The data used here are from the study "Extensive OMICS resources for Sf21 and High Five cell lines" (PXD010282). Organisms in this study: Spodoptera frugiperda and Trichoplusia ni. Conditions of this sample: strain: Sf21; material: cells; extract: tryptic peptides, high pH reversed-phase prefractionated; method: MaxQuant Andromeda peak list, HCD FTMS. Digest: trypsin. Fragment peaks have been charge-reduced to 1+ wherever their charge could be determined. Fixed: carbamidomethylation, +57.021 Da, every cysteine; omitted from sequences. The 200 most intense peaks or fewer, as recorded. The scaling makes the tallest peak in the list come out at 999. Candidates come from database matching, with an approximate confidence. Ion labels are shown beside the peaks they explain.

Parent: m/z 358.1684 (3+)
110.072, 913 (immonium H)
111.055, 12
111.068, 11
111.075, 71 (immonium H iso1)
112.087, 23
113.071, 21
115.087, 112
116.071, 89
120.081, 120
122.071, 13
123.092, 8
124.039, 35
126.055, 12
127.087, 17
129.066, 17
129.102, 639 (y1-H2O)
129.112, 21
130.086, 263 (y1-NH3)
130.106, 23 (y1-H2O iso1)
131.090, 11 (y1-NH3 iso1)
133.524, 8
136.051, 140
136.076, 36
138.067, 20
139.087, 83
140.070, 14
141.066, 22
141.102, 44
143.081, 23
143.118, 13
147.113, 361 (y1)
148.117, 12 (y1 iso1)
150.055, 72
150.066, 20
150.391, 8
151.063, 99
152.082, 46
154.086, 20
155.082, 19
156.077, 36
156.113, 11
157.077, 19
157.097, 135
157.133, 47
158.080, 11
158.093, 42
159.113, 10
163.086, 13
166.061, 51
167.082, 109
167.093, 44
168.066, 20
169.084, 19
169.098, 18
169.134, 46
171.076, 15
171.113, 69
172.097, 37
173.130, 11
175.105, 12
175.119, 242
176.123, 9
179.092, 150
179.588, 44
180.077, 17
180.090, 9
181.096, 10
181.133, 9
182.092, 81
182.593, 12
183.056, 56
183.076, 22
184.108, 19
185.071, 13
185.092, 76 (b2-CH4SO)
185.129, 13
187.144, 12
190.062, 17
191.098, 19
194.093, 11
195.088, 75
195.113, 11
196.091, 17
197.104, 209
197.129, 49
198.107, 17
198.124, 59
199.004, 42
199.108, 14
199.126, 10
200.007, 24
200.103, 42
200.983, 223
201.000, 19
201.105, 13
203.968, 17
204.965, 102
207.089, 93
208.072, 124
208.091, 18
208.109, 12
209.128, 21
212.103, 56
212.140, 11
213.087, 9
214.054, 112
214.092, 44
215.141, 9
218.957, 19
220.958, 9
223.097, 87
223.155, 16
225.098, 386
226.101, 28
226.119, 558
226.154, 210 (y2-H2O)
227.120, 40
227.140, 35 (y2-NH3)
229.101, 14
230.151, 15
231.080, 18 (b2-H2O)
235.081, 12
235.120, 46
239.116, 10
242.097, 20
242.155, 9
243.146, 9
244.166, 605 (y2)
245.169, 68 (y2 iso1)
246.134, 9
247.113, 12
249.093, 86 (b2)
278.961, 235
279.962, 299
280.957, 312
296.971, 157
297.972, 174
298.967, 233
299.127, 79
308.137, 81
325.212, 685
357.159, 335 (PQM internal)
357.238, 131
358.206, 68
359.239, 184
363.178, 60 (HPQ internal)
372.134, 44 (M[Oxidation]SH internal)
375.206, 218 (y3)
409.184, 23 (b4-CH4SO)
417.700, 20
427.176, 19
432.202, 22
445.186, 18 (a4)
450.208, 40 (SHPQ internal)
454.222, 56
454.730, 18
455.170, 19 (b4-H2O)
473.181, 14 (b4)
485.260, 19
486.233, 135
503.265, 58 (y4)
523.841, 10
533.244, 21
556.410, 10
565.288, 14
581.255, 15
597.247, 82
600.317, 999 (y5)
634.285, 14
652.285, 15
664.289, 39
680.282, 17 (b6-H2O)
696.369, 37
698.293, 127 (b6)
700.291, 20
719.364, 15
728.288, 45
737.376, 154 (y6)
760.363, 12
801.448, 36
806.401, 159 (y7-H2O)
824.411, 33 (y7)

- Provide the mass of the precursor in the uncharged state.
  (m/z − 1.00728) × 3 = 1071.483 Da.

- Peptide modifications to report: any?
  Yes. Mods: oxidation on M2.

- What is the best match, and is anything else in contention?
  TM[Oxidation]SHPQMPK (prob. 99%)

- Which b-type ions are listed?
  b2, b4 and b6.

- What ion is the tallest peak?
  The signal at m/z 600.317 is annotated y5: the last 5 residues (PQMPK), charge 1+.

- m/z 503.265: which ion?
  At m/z 503.265 the ion is y4, which denotes the last 4 residues (QMPK), charge 1+.

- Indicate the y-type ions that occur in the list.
  y1, y2, y3, y4, y5, y6 and y7.